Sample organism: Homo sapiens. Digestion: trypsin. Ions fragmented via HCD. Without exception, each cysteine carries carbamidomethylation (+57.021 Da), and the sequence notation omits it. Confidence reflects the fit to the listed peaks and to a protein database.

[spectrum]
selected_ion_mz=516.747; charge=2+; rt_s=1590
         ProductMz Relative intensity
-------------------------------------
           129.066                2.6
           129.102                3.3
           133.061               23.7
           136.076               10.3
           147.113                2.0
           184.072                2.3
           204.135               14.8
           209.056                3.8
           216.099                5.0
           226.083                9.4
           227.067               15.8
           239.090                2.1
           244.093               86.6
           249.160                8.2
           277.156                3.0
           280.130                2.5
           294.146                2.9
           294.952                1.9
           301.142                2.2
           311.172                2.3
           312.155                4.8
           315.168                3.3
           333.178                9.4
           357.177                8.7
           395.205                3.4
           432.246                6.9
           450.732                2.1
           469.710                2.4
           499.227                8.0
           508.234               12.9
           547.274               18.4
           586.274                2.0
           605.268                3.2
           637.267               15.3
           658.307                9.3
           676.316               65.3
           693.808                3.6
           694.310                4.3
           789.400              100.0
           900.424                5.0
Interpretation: DQIQ[Deamidated]DVEGK - 99%
Modified residues: deamidation on Q4
Chemical formula: C42H69N11O19
Calculated monoisotopic mass: 1031.4771 Da
Explained intensity: 76%
Cleavages seen: 7 of 8
Residues the ladder does not order: D1-Q2
Ions assigned:
| m/z | ion |
|---|---|
| 789.400 | y7+ |
| 244.093 | b2+ |
| 676.316 | y6+ |
| 547.274 | y5+ |
| 227.067 | b2-NH3+ |
| 204.135 | y2+ |
| 508.234 | precursor-NH3++ |
| 226.083 | b2-H2O+ |
| 333.178 | y3+ |
| 658.307 | y6-H2O+ |
| 357.177 | b3+ |
| 432.246 | y4+ |
| 216.099 | a2+ |
| 395.205 | y7++ |
| 129.102 | y1-H2O+ |
| 315.168 | y3-H2O+ |
| 147.113 | y1+ |